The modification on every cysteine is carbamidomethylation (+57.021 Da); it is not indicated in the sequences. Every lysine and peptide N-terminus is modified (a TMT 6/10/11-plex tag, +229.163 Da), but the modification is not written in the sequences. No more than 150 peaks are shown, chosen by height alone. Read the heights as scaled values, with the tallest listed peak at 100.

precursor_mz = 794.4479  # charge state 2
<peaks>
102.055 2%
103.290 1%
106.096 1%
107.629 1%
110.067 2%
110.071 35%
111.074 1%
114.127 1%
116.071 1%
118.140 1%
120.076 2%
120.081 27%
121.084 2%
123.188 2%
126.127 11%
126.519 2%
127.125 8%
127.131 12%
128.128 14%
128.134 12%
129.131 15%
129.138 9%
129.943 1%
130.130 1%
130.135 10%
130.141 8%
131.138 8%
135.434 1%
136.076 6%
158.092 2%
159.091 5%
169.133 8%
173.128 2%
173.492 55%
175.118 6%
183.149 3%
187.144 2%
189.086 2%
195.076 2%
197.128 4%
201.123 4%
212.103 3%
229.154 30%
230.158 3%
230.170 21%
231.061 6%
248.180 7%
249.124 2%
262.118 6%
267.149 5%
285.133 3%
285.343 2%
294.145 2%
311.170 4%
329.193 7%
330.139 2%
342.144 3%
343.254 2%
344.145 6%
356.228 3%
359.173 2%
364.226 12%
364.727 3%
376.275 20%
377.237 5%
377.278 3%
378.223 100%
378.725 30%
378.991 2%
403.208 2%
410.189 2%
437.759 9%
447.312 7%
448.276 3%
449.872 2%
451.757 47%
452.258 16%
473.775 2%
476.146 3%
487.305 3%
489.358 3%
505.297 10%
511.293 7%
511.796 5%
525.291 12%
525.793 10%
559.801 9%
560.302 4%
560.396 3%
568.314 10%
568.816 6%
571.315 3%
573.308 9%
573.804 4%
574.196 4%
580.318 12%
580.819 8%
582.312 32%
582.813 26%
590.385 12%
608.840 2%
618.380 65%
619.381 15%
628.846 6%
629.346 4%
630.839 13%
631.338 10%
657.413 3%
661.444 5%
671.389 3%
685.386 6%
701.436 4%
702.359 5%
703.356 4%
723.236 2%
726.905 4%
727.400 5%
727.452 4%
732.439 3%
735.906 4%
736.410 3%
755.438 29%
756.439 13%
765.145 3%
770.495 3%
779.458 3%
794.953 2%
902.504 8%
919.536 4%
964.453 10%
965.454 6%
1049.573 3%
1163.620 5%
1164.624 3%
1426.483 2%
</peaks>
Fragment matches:
110.071	Imm-H
111.074	Imm-H isotope
120.081	Imm-F
121.084	Imm-F isotope
126.127	reporter ion
127.125	reporter ion
127.131	reporter ion
128.128	reporter ion
128.134	reporter ion
129.131	reporter ion
129.138	reporter ion
130.130	reporter ion
130.135	reporter ion
130.141	reporter ion
131.138	reporter ion
229.154	y2
230.158	y2 isotope
230.170	cleaved tag
311.170	internal-NPV
359.173	internal-FNP
377.237	b1
448.276	b2
451.757	b6^2+
452.258	b6^2+ isotope
505.297	b3
525.291	b7^2+
525.793	b7^2+ isotope
573.308	b8-H2O^2+
573.804	b8-H2O^2+ isotope
582.312	b8^2+
582.813	b8^2+ isotope
590.385	a4
618.380	b4
619.381	b4 isotope
630.839	b9^2+
631.338	b9^2+ isotope
755.438	b5
756.439	b5 isotope
902.504	b6
1049.573	b7
1163.620	b8
1164.624	b8 isotope
Suggested sequence: FAGLHFFNPVPL
Certainty: 99%
Modifications: only the fixed ones
Formula: C77[13C]4H115N16[15N]O16
Calculated monoisotopic mass: 1586.8812 Da
Precursor error: +0.0 ppm
Protein match: Hydroxyacyl-coenzyme A dehydrogenase, mitochondrial (HADH, P00348)
Protein positions: 166-177
Termini: one end was not made by the enzyme
Stretches of unproven order: P11-L12

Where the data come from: Species sampled: Sus scrofa domesticus. Conditions of this sample: strain: Large White; material: myocardial tissue. Digestion of the proteins employed trypsin. Acquisition details: instrument Orbitrap Fusion, fragmentation HCD.